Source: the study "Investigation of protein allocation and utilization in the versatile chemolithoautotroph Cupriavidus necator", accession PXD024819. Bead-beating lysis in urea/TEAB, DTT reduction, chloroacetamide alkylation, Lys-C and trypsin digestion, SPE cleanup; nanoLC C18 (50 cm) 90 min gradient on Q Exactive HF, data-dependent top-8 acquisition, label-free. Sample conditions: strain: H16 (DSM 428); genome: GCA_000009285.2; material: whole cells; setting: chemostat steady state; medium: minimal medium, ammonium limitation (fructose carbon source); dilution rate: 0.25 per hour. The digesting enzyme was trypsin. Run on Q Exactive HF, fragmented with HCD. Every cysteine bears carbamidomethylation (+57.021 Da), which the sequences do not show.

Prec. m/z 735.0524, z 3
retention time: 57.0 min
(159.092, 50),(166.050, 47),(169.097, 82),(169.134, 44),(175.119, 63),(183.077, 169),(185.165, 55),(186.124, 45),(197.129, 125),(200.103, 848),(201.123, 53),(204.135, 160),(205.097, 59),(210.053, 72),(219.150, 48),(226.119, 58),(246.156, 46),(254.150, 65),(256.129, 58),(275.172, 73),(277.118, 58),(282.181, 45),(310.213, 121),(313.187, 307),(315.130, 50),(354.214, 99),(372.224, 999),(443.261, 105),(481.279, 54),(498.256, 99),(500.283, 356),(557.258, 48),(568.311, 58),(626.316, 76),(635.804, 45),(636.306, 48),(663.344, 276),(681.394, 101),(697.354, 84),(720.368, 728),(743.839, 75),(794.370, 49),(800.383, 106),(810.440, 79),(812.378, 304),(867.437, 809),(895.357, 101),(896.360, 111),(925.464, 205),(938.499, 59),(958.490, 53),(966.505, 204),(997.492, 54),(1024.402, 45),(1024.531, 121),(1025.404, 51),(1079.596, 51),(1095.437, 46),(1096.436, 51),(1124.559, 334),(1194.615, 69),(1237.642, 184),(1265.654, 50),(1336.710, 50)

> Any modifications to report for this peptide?
No, none to report.

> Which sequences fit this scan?
AQLPASLEQADLVFGYGAPAGK
ID confidence: 99%

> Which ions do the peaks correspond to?
169.10	internal-PA
183.08	b2-NH3
186.12	y2-H2O
200.10	b2
201.12	internal-SL
204.14	y2
205.10	internal-FG
226.12	internal-GAP
256.13	internal-PAS
275.17	y3
282.18	internal-LPA
313.19	b3
315.13	internal-QAD
354.21	y4-H2O
372.22	y4
443.26	y5
481.28	b5
498.26	internal-PASLE
500.28	y6
568.31	b6
626.32	internal-PASLEQ
663.34	y7
681.39	b7
697.35	y14²⁺
720.37	y8
810.44	b8
867.44	y9
938.50	b9
966.51	y10
1079.60	y11
1124.56	b11
1194.62	y12
1237.64	b12
1265.65	y13
1336.71	b13

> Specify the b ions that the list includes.
b2, b3, b5, b6, b7, b8, b9, b11, b12 and b13.

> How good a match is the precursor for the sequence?
By calculation the m/z is 735.0513, which means an error of +1.5 ppm.